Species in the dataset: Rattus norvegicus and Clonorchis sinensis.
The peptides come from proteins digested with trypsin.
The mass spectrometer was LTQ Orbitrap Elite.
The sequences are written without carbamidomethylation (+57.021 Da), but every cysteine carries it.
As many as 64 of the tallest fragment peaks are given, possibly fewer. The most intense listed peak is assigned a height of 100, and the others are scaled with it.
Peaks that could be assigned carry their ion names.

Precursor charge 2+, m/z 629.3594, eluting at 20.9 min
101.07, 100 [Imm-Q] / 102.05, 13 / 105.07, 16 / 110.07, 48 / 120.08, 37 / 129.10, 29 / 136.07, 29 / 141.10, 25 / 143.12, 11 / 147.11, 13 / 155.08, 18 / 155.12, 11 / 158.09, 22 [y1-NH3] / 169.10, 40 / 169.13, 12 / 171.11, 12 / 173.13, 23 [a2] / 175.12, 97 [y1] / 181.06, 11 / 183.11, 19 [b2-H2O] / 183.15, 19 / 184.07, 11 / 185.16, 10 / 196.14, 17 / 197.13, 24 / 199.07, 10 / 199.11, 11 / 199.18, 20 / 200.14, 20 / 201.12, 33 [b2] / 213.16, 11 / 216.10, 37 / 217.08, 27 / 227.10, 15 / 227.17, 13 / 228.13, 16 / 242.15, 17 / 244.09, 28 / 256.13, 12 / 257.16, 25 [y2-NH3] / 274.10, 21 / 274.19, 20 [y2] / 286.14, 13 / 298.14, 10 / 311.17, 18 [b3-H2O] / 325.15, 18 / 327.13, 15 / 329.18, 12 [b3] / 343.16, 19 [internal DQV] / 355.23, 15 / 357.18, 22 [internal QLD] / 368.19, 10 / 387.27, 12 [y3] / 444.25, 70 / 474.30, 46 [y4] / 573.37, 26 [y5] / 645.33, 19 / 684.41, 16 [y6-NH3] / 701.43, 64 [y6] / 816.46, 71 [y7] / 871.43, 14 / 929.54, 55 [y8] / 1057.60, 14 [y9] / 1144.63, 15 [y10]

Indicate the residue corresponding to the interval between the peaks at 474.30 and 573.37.
A residue mass of 99.07, that of valine (V), matches the observed gap of 99.07.

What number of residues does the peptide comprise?
It has 11 residues.

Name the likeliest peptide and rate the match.
* LSQLDQVSLVR (secure, 99%)

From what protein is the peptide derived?
Uncharacterized protein (CSKR_104209, A0A8T1M5X9, Clonorchis sinensis), residues 154 to 164.

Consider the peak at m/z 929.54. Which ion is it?
The ion observed at m/z 929.54 is y8. It represents the last 8 residues (LDQVSLVR), charge 1+.

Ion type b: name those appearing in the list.
b2 and b3.

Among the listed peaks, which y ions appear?
y1, y2, y3, y4, y5, y6, y7, y8, y9 and y10.